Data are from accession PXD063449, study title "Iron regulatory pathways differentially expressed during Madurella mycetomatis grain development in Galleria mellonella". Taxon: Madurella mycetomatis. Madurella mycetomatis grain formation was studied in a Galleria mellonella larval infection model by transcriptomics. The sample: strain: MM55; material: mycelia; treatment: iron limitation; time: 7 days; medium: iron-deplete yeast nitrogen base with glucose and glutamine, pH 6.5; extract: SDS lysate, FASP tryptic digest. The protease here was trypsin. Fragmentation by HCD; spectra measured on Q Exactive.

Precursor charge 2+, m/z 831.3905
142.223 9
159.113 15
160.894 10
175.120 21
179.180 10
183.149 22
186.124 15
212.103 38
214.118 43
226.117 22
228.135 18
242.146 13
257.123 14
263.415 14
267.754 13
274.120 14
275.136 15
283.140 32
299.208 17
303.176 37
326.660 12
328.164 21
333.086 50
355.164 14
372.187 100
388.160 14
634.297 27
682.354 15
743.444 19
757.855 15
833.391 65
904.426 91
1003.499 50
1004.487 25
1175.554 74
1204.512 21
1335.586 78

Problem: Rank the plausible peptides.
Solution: GGVIC(+57.02)GDVAAQMAEGAR
ID confidence: confident

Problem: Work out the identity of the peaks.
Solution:
175.12	y1
186.12	a3
214.12	b3
274.12	internal IC(+57.02)
303.18	y3
333.09	internal C(+57.02)GD
634.30	y6
833.39	y8
904.43	y9
1003.50	y10
1175.55	y12
1335.59	y13

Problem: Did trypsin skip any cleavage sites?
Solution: It has none.

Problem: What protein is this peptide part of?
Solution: CinA-like protein (MMYC01_206326, A0A175W0V9), residues 86 to 102.

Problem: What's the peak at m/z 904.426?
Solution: m/z 904.426 represents y9, namely the last 9 residues (AAQMAEGAR), charge 1+.

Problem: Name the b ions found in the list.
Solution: b3.